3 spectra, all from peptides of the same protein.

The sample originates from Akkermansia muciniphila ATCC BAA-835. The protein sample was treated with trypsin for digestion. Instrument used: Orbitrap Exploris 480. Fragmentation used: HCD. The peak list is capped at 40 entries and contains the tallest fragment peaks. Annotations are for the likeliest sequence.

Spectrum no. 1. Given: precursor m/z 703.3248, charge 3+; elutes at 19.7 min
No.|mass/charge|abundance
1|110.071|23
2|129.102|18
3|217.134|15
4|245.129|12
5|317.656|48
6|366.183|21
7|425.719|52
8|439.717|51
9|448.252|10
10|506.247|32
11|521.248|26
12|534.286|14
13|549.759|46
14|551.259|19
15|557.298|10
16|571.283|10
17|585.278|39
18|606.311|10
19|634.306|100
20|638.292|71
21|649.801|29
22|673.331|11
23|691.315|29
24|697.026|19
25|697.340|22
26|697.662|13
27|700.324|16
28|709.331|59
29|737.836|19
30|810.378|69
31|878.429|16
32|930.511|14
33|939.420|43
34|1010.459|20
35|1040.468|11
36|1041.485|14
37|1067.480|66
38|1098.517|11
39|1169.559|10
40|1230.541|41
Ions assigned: imm H 110.071 | internal PF-28 217.134 | internal PF 245.129 | b5^2 317.656 | b6^2 366.183 | b7^2 439.717 | y4 448.252 | b4 506.247 | b8^2 521.248 | b9^2 549.759 | y5 551.259 | b10^2 585.278 | a5 606.311 | b5 634.306 | y6 638.292 | b11^2 649.801 | y7-18 691.315 | b12^2 700.324 | y7 709.331 | y14^2 737.836 | y8 810.378 | b7 878.429 | y9 939.420 | y10 1010.459 | b8 1041.485 | y11 1067.480 | b9 1098.517 | b10 1169.559 | y12 1230.541
Sequence: DRPHQPFYGAETASCVSSR (confidence 0.99)

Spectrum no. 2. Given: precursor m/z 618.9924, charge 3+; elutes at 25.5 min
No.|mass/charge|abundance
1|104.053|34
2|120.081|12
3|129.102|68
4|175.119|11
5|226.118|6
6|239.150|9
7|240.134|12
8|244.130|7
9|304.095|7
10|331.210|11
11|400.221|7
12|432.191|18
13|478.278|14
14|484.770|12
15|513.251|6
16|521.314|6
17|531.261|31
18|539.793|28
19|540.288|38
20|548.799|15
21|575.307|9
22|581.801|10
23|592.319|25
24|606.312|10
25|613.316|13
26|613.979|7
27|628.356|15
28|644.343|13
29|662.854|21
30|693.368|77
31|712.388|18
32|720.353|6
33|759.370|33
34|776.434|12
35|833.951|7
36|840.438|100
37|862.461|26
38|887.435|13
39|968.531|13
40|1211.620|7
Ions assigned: imm M 104.053 | imm F 120.081 | y1 175.119 | internal DK 244.130 | b3 304.095 | y3 331.210 | internal GDKV 400.221 | b4 432.191 | y4 478.278 | y8^2 484.770 | b5-18 513.251 | b5 531.261 | y9-18^2 539.793 | y9-17^2 540.288 | y9^2 548.799 | y15^3 575.307 | b10^2 581.801 | y5 592.319 | y10^2 606.312 | precursor-17^3 613.316 | b6 644.343 | y11^2 662.854 | y6 693.368 | y12^2 712.388 | b7 759.370 | y13^2 776.434 | y14^2 833.951 | y7 840.438 | y15^2 862.461 | b8 887.435 | y8 968.531 | y10 1211.620
Sequence: MGDKVIDQKFTNFGVR (confidence 0.99)

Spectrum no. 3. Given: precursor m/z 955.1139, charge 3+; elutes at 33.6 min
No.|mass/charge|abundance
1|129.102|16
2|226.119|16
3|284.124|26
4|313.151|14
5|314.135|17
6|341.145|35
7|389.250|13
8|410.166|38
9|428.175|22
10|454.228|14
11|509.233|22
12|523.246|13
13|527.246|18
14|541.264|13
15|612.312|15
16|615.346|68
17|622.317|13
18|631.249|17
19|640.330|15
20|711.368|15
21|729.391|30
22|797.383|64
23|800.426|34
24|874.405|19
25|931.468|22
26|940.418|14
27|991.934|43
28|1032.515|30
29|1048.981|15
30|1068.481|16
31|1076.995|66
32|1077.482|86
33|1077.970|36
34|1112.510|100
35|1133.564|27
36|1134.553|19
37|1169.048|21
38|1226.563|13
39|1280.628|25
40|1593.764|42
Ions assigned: y1-18 129.102 | b3-18 226.119 | internal PAD 284.124 | internal SGPA 313.151 | internal DPT 314.135 | internal NPE 341.145 | y3 389.250 | b6-18 509.233 | b6 527.246 | y5 615.346 | b7-18 622.317 | b7 640.330 | b8 711.368 | y6 729.391 | y14^2 797.383 | y7 800.426 | y16-18^2 874.405 | y8 931.468 | y18^2 991.934 | y9 1032.515 | y20-17^2 1068.481 | y20^2 1076.995 | y21^2 1112.510 | y10 1133.564 | y22^2 1169.048 | y23^2 1226.563 | y11 1280.628 | y14 1593.764
Sequence: VSGPADIAGICNGDPTDFTTMANPENKK (confidence 0.99)

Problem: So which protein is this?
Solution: Glycoside hydrolase family 2 sugar binding (Amuc_0290, B2UMS6).

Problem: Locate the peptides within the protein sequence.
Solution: MGDKVIDQKFTNFGVR (433-448), DRPHQPFYGAETASCVSSR (638-656), VSGPADIAGICNGDPTDFTTMANPENKK (915-942).

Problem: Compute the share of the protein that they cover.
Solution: The sequence coverage is 63 of 986 residues, equal to 6%.